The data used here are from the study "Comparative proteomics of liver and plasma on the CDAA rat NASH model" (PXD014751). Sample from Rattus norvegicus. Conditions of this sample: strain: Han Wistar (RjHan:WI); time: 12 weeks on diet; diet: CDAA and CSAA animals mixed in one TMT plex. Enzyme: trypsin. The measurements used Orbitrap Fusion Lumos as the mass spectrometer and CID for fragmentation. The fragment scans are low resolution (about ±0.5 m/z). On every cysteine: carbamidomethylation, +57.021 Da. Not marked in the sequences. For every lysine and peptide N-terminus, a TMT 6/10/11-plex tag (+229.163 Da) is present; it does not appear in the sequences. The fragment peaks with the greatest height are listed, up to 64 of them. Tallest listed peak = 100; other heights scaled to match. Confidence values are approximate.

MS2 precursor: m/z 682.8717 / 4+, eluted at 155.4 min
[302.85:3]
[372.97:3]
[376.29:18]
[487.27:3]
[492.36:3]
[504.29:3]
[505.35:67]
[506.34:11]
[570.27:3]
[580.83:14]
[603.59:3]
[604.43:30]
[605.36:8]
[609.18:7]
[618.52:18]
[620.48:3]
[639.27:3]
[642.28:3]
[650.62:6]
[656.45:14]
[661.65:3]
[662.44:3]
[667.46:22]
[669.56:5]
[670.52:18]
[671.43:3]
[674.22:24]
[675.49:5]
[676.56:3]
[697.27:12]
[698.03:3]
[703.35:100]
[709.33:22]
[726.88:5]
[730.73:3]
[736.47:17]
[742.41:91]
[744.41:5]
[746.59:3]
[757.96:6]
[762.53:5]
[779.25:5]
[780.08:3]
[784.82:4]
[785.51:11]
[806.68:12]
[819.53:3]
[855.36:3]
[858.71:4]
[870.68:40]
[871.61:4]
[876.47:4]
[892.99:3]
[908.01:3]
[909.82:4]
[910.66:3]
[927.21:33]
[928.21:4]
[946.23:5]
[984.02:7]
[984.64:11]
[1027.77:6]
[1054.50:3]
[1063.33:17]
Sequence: ALPCVVDVRDEQQINSAVEK
Est. probability: 0.99
Other possibilities: n/a
Mods: only the fixed ones
Elemental formula: C111[13C]8H200N30[15N]2O38S
Bond coverage: 10 of 19
Protein: Hydroxysteroid dehydrogenase-like protein 2 (Hsdl2, Q4V8F9)
Residues the ladder does not order: A1-D7, V8-E11
Annotation: 742.41 -> b11++, 505.35 -> y2, 870.68 -> b13++, 927.21 -> b14++, 604.43 -> y3, 376.29 -> y1, 736.47 -> y11-H2O++, 1063.33 -> b17++, 806.68 -> b12++, 506.34 -> y2 M+1, 984.64 -> b7, 605.36 -> y3 M+1, 984.02 -> b15++, 1027.77 -> b16++, 675.49 -> y4, 762.53 -> y5, 876.47 -> y6, 676.56 -> y4 M+1